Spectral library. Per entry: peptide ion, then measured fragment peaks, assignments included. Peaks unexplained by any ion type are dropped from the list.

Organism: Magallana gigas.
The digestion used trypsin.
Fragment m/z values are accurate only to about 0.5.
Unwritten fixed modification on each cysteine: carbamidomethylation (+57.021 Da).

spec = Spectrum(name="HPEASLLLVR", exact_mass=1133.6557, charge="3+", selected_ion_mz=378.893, peakList=[(522.24, 1.00, "b5"), (387.33, 0.63, "y3"), (635.29, 0.55, "b6"), (207.11, 0.39, "a2"), (422.45, 0.38, "b8-H2O++"), (235.12, 0.37, "b2"), (431.28, 0.34, "b8++"), (250.82, 0.34, "y4++"), (274.24, 0.32, "y2"), (500.39, 0.25, "y4"), (523.27, 0.24, "b5 isotope"), (309.24, 0.13, "b6-H2O++"), (748.39, 0.12, "b7"), (501.32, 0.10, "y4 isotope")])
Est. probability: 0.99

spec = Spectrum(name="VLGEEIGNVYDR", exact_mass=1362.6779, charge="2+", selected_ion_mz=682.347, peakList=[(723.39, 1.00, "y6"), (673.70, 0.90, "prec-H2O++"), (641.43, 0.47, "b6"), (836.46, 0.39, "y7"), (1151.54, 0.38, "y10"), (453.28, 0.26, "y3"), (965.44, 0.25, "y8"), (371.25, 0.24, "a4"), (724.37, 0.23, "y6 isotope"), (1152.52, 0.23, "y10 isotope"), (666.49, 0.18, "y5"), (642.39, 0.18, "b6 isotope"), (576.52, 0.15, "y10++"), (623.38, 0.13, "b6-H2O"), (911.49, 0.13, "b9"), (837.51, 0.13, "y7 isotope"), (966.50, 0.12, "y8 isotope"), (528.32, 0.10, "b5")])
Est. probability: 0.99